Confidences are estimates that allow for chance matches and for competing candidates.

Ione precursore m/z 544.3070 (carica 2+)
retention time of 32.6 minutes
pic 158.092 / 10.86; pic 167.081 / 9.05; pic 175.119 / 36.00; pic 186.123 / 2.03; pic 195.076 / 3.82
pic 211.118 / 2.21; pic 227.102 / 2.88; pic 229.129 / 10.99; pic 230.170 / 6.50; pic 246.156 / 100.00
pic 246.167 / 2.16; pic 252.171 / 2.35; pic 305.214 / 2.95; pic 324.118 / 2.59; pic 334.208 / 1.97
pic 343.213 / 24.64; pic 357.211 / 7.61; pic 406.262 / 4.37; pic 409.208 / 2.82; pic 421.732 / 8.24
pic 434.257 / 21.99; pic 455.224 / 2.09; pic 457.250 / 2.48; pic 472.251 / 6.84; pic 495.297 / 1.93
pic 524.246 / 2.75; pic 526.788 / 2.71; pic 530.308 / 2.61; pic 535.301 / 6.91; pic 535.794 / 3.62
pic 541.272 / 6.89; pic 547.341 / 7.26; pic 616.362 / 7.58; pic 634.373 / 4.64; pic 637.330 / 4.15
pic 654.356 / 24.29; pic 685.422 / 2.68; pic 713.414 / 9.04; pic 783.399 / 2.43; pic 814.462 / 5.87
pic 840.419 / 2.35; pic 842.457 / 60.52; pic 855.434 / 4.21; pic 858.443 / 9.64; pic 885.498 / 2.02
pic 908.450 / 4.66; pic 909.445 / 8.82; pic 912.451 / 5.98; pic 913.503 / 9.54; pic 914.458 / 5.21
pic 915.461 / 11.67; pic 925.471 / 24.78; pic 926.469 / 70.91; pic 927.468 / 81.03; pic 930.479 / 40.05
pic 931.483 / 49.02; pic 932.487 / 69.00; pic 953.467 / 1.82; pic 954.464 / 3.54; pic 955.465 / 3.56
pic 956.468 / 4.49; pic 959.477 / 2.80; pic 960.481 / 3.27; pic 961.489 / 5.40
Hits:
1) [TMTpro]-ELS[Dehydrated]PEAR (strong)
Molecular formula: C41[13C]7H79N11[15N]2O15
Calculated monoisotopic mass: 1086.5994 Da
Bonds covered: 6 of 6
Species: Homo sapiens
Order not shown by the fragments: none
Peaks accounted for: [(175.119, "y1"), (246.156, "y2"), (472.251, "y4"), (541.272, "y5"), (654.356, "y6"), (434.257, "b1"), (547.341, "b2"), (616.362, "b3"), (713.414, "b4"), (842.457, "b5"), (158.092, "y1-NH3"), (229.129, "y2-NH3"), (455.224, "y4-NH3"), (524.246, "y5-NH3"), (637.330, "y6-NH3"), (406.262, "a1"), (685.422, "a4"), (814.462, "a5"), (535.301, "prec-H2O++"), (535.794, "prec-NH3++"), (409.208, "int LS[Dehydrated]PE"), (305.214, "intact tag")]

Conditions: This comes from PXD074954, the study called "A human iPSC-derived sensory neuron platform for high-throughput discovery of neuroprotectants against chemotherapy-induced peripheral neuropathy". Organism of origin: Homo sapiens. Experimental condition: run type: fraction series; extract: Fe-NTA phosphopeptide enrichment; fraction: 17. The sample was digested using trypsin. Instrument used: Orbitrap Ascend. Fragmentation used: HCD.